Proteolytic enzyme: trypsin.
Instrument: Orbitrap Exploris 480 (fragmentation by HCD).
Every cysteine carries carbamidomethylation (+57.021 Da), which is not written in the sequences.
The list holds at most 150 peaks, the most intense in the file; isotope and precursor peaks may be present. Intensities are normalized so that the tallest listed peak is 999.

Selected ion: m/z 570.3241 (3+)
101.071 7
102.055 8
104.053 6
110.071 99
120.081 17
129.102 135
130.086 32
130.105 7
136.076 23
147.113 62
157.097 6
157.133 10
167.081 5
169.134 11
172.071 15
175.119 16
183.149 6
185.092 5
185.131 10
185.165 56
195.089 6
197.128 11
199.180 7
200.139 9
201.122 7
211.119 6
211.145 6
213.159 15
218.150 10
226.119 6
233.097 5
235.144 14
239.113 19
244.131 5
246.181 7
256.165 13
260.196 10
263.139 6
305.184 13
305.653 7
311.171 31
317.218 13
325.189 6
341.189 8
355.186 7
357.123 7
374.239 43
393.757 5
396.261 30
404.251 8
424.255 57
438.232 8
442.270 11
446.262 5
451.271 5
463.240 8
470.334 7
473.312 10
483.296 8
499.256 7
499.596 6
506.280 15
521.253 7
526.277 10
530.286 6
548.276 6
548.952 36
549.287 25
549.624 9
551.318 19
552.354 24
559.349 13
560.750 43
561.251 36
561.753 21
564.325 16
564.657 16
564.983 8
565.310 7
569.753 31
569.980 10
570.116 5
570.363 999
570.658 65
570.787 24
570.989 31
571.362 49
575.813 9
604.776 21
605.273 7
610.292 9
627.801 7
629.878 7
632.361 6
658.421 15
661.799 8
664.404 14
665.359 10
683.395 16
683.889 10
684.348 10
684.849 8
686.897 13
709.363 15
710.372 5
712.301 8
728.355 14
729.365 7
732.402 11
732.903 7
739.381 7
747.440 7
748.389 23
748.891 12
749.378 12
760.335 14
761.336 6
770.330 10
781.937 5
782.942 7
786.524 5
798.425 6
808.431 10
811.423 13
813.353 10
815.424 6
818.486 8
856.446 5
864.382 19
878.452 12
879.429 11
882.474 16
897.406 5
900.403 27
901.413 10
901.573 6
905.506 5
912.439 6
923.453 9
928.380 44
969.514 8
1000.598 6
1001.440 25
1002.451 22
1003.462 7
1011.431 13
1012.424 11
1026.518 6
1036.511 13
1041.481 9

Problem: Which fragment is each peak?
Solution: 102.055 imm. E, 110.071 imm. H, 129.102 y_1-H2O, 130.086 y_1-NH3, 130.105 y_1-H2O M+1, 147.113 y_1, 246.181 y_2, 305.653 b_6++, 317.218 y_3, 355.186 b_7++, 393.757 y_7++, 442.270 y_8-H2O++, 446.262 y_4, 451.271 y_8++, 463.240 b_5-H2O, 526.277 b_10++, 559.349 y_5, 564.325 precursor-H2O+++, 564.657 precursor-H2O+++ M+1, 575.813 b_11++, 610.292 b_6, 632.361 b_12++, 658.421 y_6, 683.395 y_12++, 709.363 b_7, 710.372 b_7 M+1, 732.402 b_14++, 732.903 b_14++ M+1, 747.440 y_13++, 781.937 b_15++, 782.942 y_14++, 808.431 b_8, 923.453 b_9, 1000.598 y_9

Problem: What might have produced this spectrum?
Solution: GSAKHEVVDKVIEAVK - 0.99
Probably co-isolated: NGSAM(ox)LFVSAK, charge 2, m/z 570.79; its peaks: 172.071 b_2, 218.150 y_2, 305.184 y_3, 404.251 y_4, 551.318 y_5, 664.404 y_6, 882.474 y_8, 969.514 y_9